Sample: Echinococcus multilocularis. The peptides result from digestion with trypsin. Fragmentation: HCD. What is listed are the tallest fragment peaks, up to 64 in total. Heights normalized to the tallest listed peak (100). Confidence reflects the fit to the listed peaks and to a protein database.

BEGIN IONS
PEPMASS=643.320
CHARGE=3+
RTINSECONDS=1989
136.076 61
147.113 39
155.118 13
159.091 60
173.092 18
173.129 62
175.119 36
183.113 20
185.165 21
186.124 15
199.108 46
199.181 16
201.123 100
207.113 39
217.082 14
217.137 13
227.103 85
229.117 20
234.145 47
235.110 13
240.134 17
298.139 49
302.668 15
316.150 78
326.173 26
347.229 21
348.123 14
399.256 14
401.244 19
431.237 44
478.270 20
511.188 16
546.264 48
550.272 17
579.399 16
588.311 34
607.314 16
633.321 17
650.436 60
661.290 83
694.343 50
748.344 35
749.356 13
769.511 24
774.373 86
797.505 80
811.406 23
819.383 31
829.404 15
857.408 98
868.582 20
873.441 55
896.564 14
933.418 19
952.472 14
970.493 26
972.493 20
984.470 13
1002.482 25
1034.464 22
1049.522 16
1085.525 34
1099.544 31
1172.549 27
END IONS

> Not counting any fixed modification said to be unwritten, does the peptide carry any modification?
None.

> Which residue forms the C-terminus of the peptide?
Arginine, written R.

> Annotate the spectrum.
y7 774.373 | y6 661.290 | imm(W) 159.091 | y8 873.441 | y5 546.264 | y4 431.237 | y1 175.119 | y10 1099.544 | int PEV 326.173 | y9 1002.482 | b7-H2O 811.406 | b2-NH3 240.134 | y10++ 550.272 | b13++ 749.356 | y9-H2O 984.470

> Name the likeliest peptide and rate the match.
QKIADSWPEVLDDANAR 99%
Probably co-isolated: LRVPIAFVTNAC(+57.02)GNAQAK, 3+, precursor 644.02. Ions: y1 147.113 | b5 579.399 | y6 588.311 | b6 650.436 | y7 748.344 | b7 797.505 | y8 819.383 | y9 933.418 | y10 1034.464